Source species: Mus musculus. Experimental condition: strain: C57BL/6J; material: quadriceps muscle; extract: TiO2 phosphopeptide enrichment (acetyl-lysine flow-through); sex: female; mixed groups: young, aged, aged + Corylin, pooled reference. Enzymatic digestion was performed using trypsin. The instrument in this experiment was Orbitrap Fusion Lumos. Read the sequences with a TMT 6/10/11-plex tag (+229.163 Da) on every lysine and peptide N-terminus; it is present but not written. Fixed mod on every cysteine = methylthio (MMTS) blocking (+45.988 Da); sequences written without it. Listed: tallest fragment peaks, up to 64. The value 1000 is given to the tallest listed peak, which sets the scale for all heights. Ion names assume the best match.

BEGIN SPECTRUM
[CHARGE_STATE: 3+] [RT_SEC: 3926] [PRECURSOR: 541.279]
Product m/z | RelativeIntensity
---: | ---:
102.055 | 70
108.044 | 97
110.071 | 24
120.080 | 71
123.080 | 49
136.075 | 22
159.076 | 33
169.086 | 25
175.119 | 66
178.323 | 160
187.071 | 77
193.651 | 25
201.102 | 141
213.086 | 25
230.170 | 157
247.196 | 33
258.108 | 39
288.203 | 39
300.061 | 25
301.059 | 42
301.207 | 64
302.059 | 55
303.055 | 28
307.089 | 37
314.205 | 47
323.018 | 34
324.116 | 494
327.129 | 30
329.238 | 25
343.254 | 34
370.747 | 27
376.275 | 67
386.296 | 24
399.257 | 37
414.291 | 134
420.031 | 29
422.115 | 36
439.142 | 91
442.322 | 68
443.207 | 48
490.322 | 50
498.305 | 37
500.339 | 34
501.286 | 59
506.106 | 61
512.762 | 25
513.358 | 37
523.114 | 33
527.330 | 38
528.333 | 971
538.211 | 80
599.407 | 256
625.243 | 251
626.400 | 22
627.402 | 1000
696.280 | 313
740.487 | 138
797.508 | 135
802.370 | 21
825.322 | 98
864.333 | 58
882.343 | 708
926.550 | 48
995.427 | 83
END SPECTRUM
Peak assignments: [(102.055, "immonium E"), (159.076, "internal AS"), (175.119, "y1"), (187.071, "internal GE"), (230.170, "whole tag"), (258.108, "internal GEA"), (301.207, "b1"), (307.089, "y2-NH3"), (324.116, "y2"), (386.296, "a2"), (414.291, "b2"), (422.115, "y3-NH3"), (439.142, "y3"), (500.339, "a3"), (528.333, "b3"), (538.211, "y4"), (599.407, "a4"), (625.243, "y5"), (627.402, "b4"), (696.280, "y6"), (740.487, "b5"), (797.508, "b6"), (825.322, "y7"), (864.333, "y8-H2O"), (882.343, "y8"), (926.550, "b7"), (995.427, "y9")]
Interpretation: AINVLGEASVDCR
Certainty: confident, 99%
Next best: -
Matched intensity: 76% | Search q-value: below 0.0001 | Organism: Mus musculus | Order not fixed by the main ion series: none